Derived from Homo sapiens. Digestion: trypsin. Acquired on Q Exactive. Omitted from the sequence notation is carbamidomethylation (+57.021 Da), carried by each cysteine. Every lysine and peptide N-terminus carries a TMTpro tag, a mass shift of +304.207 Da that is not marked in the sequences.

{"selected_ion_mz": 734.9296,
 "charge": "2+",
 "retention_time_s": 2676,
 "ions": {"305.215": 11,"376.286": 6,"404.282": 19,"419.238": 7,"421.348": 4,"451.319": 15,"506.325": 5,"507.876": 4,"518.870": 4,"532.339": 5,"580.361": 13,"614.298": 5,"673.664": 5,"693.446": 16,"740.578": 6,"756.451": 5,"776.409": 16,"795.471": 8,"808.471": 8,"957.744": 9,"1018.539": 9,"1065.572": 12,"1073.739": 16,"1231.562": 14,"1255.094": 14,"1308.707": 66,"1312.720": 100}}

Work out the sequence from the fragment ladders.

For the precursor at m/z 734.9296 in charge state 2+, the neutral mass is 1467.845 Da.

From a start of water plus a proton (19.018), the y ions read from the C-terminal end:
y1 451.319: +432.301 = K(+304.21)
y2 580.361: +129.042 = E
y3 693.446: +113.085 = L/I
y4 808.471: +115.025 = D
y(n) 1065.572: +257.101 = tentatively A + W, or C(+57.02) + P, or E + Q, order unknown
Step from the final y ion to the whole peptide (MH+): 403.28 = V with the terminal +304.21

In the b series, reading runs from the N-terminus and begins at a proton (1.007):
b1 404.282: +403.275 = V with the terminal +304.21
b(n) 532.339: +128.057 = tentatively Q, or A + G, order unknown
b(n) 776.409: +244.070 = tentatively D + E, or M(+15.99) + P, order unknown
b(n) 1018.539: +242.130 = tentatively E + L/I, order unknown
Final b -> MH+ less water: 432.30 = K(+304.21)

The complement of y 808.471 lies 129.05 from b 532.339: E

Partial sequence: V[128.057]EDLEK. Any L could be I.

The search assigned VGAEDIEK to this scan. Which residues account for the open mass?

GA weighs 128.059, for the gap of 128.057.
Peptide mass: 1467.843 Da (calculated).

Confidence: confident, 99%
What each peak is: 305.215 is tag ion; 376.286 is a1; 404.282 is b1; 451.319 is y1; 532.339 is b3; 580.361 is y2; 693.446 is y3; 776.409 is b5; 808.471 is y4; 1018.539 is b7; 1065.572 is y7